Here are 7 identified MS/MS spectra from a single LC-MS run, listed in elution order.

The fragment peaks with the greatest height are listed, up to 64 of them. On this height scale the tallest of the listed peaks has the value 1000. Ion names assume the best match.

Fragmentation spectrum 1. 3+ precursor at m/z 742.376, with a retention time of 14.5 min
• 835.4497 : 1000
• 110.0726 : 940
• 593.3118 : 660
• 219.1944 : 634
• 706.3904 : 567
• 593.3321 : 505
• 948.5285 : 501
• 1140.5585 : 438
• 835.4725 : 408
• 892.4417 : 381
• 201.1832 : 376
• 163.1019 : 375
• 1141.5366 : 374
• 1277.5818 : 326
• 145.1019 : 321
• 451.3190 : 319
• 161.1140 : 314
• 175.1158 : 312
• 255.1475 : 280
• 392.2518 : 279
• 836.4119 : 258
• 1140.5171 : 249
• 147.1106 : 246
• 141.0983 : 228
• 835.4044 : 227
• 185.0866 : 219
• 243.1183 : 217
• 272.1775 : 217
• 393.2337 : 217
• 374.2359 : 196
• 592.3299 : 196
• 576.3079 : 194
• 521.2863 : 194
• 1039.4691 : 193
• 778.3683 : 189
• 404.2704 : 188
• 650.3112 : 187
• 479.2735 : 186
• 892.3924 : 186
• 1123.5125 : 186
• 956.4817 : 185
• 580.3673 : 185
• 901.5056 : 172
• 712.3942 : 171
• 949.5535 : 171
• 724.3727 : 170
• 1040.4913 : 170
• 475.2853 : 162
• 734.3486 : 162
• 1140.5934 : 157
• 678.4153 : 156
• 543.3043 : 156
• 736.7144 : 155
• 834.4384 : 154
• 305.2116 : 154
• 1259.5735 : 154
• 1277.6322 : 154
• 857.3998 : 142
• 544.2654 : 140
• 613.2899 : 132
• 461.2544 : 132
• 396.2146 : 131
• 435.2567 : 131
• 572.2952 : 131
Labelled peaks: immonium H = 110.0726 | y1 = 175.1158 | y2-NH3 = 255.1475 | whole tag = 305.2116 | b1 = 392.2518 | b2 = 479.2735 | b7(2+) = 543.3043 | b3 = 593.3118 | b4 = 706.3904 | b10(2+) = 724.3727 | precursor-NH3(3+) = 736.7144 | b5 = 835.4497 | y7 = 892.4417 | b6 = 948.5285 | y9-NH3 = 1123.5125 | y9 = 1140.5585 | y10-H2O = 1259.5735 | y10 = 1277.5818
Call: [iTRAQ8plex]-SSNIEIHTFNQSQYPR (confidence 0.99)
Share of listed intensity explained: 40%
Backbone bonds with an ion: 10 of 15
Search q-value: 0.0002

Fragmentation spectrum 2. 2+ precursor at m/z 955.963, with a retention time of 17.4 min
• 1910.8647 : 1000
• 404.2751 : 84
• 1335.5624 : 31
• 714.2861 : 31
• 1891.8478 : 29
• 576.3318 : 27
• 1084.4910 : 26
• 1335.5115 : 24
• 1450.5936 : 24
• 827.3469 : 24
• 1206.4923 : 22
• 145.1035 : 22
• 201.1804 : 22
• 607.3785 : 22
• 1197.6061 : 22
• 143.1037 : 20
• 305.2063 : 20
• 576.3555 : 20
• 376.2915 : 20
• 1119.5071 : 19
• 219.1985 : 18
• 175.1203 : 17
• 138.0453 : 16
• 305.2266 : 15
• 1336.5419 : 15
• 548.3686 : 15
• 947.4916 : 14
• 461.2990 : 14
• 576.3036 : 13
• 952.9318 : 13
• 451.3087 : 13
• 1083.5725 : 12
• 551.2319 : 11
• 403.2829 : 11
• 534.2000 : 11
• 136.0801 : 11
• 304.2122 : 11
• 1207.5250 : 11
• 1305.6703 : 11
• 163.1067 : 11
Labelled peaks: y1 = 175.1203 | a1 = 376.2915 | b1 = 404.2751 | b2 = 461.2990 | y4-NH3 = 534.2000 | y4 = 551.2319 | b3 = 576.3318 | y5 = 714.2861 | b7 = 1084.4910 | b8 = 1197.6061 | y9 = 1206.4923 | y10 = 1335.5624 | y11 = 1450.5936
Call: [iTRAQ8plex]-VGDESYELYC[Carbamidomethyl]SER (confidence 0.99)
Share of listed intensity explained: 19%
Backbone bonds with an ion: 8 of 12
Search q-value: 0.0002

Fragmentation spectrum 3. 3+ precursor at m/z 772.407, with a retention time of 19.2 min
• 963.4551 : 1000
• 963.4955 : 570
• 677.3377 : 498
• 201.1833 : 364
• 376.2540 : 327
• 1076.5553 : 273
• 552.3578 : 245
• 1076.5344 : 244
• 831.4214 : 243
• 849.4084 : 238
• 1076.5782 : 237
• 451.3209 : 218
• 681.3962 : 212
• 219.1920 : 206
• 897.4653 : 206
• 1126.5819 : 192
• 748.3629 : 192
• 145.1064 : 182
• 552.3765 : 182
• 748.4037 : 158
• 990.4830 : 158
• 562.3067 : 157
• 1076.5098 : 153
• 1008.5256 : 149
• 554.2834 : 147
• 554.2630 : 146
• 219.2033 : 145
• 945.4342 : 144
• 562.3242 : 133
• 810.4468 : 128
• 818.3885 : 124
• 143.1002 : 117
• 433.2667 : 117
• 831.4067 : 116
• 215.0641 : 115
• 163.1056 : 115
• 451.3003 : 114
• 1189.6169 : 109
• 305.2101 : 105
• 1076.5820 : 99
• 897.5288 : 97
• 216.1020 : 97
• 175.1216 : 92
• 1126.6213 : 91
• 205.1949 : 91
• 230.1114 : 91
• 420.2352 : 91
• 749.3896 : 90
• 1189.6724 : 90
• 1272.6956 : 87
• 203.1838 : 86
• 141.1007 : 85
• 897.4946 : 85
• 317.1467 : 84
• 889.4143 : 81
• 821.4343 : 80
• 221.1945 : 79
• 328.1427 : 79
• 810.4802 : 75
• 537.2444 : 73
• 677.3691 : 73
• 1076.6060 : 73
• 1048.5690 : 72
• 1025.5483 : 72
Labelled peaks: int. TQ = 230.1114 | whole tag = 305.2101 | b1 = 376.2540 | b2 = 433.2667 | y1 = 451.3209 | y2 = 552.3578 | b3 = 562.3067 | b4 = 677.3377 | y3 = 681.3962 | b5 = 748.3629 | y4 = 810.4468 | b6-H2O = 831.4214 | b6 = 849.4084 | y5 = 897.4946 | b7-H2O = 945.4342 | b7 = 963.4551 | y6-NH3 = 1008.5256 | y6 = 1025.5483 | b8 = 1076.5553 | y7 = 1126.5819 | b9 = 1189.6169 | b10-H2O = 1272.6956
Call: [iTRAQ8plex]-AGEDATNIITQSEETK[iTRAQ8plex] (confidence 0.99)
Share of listed intensity explained: 46%
Backbone bonds with an ion: 15 of 15
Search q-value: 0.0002
Source protein: serine--tRNA ligase (Ahy_B06g084586, A0A444YSC0)

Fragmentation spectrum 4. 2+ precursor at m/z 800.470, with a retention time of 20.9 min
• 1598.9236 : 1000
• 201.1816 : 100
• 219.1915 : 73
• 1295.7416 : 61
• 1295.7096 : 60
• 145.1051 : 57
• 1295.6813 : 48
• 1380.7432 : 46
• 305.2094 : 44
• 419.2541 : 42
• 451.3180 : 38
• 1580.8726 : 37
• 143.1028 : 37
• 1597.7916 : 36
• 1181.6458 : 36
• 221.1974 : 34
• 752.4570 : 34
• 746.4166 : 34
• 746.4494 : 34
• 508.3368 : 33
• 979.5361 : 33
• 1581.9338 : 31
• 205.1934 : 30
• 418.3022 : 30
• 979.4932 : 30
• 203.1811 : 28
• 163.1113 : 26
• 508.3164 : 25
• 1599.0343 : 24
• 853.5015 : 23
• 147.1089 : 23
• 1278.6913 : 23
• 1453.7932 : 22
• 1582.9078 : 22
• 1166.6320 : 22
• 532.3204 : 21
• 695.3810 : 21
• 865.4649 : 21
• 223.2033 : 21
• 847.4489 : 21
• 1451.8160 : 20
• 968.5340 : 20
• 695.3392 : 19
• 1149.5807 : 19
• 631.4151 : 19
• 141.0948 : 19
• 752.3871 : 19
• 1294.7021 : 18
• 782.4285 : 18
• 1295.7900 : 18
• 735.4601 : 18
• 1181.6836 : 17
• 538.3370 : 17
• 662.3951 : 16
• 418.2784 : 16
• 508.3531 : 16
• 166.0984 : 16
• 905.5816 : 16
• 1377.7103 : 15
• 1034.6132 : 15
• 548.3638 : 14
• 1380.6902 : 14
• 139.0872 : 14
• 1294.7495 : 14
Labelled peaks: whole tag = 305.2094 | b1 = 419.2541 | y1 = 451.3180 | y2 = 508.3368 | y4 = 735.4601 | b4 = 752.3871 | b5-H2O = 847.4489 | b5 = 865.4649 | y6 = 905.5816 | y7 = 1034.6132 | y8 = 1181.6836
Call: [iTRAQ8plex]-NFEGLNLGK[iTRAQ8plex] (confidence 0.90)
Share of listed intensity explained: 10%
Backbone bonds with an ion: 7 of 8
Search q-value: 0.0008

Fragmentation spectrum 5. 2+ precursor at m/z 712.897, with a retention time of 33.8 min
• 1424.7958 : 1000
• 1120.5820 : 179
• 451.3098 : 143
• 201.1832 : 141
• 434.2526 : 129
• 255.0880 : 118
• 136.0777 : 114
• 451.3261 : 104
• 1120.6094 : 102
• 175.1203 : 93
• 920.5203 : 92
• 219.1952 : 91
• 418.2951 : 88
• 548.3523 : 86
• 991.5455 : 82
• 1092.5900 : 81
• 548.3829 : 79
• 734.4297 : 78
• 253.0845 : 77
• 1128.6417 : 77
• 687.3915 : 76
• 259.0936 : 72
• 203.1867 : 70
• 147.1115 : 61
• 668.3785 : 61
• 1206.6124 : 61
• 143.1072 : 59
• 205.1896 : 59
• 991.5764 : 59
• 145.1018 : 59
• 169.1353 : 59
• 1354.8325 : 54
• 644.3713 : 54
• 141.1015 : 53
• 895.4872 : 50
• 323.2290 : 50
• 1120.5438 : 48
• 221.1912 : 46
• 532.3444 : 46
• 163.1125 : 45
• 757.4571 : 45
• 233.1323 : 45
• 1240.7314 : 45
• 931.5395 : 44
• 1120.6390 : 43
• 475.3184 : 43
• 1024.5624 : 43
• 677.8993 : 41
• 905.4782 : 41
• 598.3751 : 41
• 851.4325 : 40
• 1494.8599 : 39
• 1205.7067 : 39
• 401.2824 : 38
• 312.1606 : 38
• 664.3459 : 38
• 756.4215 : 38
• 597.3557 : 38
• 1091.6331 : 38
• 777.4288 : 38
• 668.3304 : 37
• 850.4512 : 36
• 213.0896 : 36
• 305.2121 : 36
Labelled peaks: immonium Y = 136.0777 | y1 = 175.1203 | whole tag = 305.2121 | y3 = 401.2824 | b1 = 434.2526 | y5 = 644.3713 | y6 = 757.4571 | b5 = 895.4872 | y7 = 920.5203 | y8 = 991.5455 | b7-NH3 = 1120.5820 | precursor = 1424.7958
Call: [iTRAQ8plex]-EAYINELIR (confidence 0.99)
Share of listed intensity explained: 38%
Backbone bonds with an ion: 7 of 8
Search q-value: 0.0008

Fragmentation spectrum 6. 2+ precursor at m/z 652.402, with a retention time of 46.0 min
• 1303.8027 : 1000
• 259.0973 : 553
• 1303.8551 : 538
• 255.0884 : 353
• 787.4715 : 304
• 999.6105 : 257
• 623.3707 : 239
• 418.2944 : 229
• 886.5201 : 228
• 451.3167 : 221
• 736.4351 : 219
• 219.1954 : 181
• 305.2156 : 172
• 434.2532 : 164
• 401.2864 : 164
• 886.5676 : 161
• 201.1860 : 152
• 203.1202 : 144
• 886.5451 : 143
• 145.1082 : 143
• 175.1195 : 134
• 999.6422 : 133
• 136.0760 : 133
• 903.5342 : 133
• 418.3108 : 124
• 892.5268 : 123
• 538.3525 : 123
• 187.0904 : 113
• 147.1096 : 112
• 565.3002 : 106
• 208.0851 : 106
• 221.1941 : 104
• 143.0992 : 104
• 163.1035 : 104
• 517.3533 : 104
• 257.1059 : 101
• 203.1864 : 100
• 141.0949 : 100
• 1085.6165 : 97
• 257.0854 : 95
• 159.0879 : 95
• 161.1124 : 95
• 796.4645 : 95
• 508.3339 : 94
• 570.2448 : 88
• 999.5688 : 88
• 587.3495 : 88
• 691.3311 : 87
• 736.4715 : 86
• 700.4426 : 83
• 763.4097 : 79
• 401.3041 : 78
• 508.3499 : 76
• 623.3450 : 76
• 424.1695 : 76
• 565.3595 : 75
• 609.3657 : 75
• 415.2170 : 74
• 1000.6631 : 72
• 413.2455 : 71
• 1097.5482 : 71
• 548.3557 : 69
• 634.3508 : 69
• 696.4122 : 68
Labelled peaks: y1 = 175.1195 | whole tag = 305.2156 | y3 = 401.2864 | b1 = 418.2944 | y5 = 587.3495 | y6 = 700.4426 | y7 = 787.4715 | y8 = 886.5451 | b6 = 903.5342
Call: [iTRAQ8plex]-IVSIADLIR (confidence 0.90)
Share of listed intensity explained: 15%
Backbone bonds with an ion: 6 of 8
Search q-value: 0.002

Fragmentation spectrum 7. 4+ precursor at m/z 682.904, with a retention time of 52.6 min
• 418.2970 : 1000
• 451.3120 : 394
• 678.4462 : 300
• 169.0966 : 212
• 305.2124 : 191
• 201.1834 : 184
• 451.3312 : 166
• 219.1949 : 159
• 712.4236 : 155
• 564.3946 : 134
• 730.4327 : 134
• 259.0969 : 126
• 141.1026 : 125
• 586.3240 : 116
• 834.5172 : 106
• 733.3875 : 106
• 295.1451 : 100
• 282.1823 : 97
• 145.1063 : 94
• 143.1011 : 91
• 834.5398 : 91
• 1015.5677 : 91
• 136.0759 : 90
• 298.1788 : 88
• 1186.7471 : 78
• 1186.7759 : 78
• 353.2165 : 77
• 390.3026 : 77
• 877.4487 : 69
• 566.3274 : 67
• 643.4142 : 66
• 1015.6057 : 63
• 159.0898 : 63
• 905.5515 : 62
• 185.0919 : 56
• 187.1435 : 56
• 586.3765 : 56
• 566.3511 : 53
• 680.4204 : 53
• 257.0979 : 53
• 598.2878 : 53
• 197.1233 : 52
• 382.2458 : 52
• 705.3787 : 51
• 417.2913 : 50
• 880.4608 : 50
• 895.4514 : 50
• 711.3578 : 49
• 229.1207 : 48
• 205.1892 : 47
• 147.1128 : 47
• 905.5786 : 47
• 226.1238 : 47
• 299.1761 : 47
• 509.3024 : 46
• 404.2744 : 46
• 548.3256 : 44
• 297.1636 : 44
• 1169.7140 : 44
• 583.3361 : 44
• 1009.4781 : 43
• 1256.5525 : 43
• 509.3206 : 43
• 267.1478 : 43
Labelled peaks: int. PA-CO = 141.1026 | int. PA = 169.0966 | int. LD = 229.1207 | int. PAL = 282.1823 | whole tag = 305.2124 | int. PALA = 353.2165 | a1 = 390.3026 | b1 = 418.2970 | y1 = 451.3120 | y2 = 564.3946 | b3 = 586.3765 | b4 = 643.4142 | y3 = 678.4462 | b5-H2O = 712.4236 | b5 = 730.4327 | y5 = 834.5398 | y6 = 905.5786 | b8 = 1015.5677 | y9-NH3 = 1169.7140 | y9 = 1186.7471
Call: [iTRAQ8plex]-IPAGSLDGLTTIVPALAGVNIK[iTRAQ8plex] (confidence 0.99)
Share of listed intensity explained: 53%
Backbone bonds with an ion: 11 of 21
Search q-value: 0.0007
Source protein: Uncharacterized protein (Ahy_A04g017068, A0A445D9V5)

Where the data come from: The sample was sourced from Arachis hypogaea. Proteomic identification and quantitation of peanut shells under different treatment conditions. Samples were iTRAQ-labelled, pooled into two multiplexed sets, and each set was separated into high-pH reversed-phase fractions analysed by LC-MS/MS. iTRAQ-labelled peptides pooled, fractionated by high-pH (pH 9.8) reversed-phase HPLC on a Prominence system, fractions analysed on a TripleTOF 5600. Sample details: run type: fraction series; material: shell; extract: high-pH reversed-phase peptide fraction; itraq channels: mixed treatment conditions. Proteins were proteolysed with trypsin. Recorded on TripleTOF 5600.